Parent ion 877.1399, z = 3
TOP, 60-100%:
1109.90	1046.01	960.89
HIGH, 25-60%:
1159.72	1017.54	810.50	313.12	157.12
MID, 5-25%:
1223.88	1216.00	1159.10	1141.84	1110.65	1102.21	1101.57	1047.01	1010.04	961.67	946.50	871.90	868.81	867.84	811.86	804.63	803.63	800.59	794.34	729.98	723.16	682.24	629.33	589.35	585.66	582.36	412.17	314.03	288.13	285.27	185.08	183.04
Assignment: ALQVQGIWFQLVSIAEQNAAMRR [99%]
PTMs: none | Chemical formula: C117H189N35O32S | Monoisotopic mass: 2628.3959 Da | Precursor error: +0.8 ppm | Explained intensity: 56% | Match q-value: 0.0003 | Neutral mass: 2628.398 Da
Identified fragments: 729.98 is y13++, 794.34 is y14++, 867.84 is y15++, 960.89 is y16++, 1017.54 is y17++, 1046.01 is y18++, 1109.90 is y19++, 1159.10 is y20++, 185.08 is b2, 313.12 is b3, 412.17 is b4, 157.12 is a2 or y1-H2O

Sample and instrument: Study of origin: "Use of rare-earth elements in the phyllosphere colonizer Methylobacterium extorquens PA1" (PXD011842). Sample: Methylorubrum extorquens PA1. The protein sample was treated with trypsin for digestion. Acquisition: HCD on Orbitrap Fusion. MS2 resolution: low (0.5 m/z tolerance).